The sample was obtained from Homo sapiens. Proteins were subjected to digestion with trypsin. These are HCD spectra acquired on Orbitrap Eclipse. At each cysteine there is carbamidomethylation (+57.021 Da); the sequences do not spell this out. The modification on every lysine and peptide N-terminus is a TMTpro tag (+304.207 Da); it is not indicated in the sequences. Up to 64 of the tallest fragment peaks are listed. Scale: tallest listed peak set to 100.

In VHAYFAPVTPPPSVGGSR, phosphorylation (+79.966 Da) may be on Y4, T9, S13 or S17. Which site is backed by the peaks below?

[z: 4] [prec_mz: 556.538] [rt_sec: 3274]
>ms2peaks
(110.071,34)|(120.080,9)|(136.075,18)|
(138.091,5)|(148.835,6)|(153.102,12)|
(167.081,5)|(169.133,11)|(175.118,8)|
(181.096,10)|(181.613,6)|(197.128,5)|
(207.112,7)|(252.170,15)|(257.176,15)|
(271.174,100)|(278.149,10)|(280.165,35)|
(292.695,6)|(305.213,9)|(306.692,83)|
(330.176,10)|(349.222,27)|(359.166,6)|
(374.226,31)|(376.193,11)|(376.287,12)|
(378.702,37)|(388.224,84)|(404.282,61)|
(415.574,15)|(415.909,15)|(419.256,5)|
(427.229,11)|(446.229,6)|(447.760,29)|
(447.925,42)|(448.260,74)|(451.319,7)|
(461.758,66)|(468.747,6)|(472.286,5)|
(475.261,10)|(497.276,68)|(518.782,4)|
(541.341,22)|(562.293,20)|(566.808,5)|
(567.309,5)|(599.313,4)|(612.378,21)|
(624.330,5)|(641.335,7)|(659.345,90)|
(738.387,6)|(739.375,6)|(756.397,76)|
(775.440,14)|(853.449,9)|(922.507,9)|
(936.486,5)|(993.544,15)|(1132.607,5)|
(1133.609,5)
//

ion(s): y8++ at 378.702, y7 at 659.345 and y8 at 756.397 | fits: T9 | does not fit: S13. b4++ at 388.224, b5++ at 461.758 and b6++ at 497.276 will fit T9 but will not fit Y4. It is T9, and not S17, that fits y8++ at 378.702, y7 at 659.345 and y8 at 756.397. The site is T9: VHAYFAPVT(ph)PPPSVGGSR.

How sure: 0.99
Peak identities:
| m/z | ion |
|---|---|
| 110.07 | Imm-H |
| 120.08 | Imm-F |
| 136.08 | Imm-Y |
| 169.13 | internal PV-CO |
| 175.12 | y1 |
| 197.13 | internal PV |
| 271.17 | b2++ |
| 305.21 | intact tag |
| 306.69 | b3++ |
| 330.18 | y7++ |
| 359.17 | y4-NH3 |
| 376.19 | y4 |
| 376.29 | a1 |
| 378.70 | y8++ |
| 388.22 | b4++ |
| 404.28 | b1 |
| 427.23 | y9++ |
| 461.76 | b5++ |
| 468.75 | y10-H3PO4++ |
| 475.26 | y5 |
| 497.28 | b6++ |
| 541.34 | b2 |
| 562.29 | y6 |
| 566.81 | y12-H3PO4++ |
| 567.31 | y12-H3PO4++ isotope |
| 612.38 | b3 |
| 641.34 | y7-H2O |
| 659.35 | y7 |
| 738.39 | y8-H2O |
| 739.38 | y8-NH3 |
| 756.40 | y8 |
| 775.44 | b4 |
| 853.45 | y9 |
| 922.51 | b5 |
| 936.49 | y10-H3PO4 |
| 993.54 | b6 |
| 1132.61 | y12-H3PO4 |
| 1133.61 | y12-H3PO4 isotope |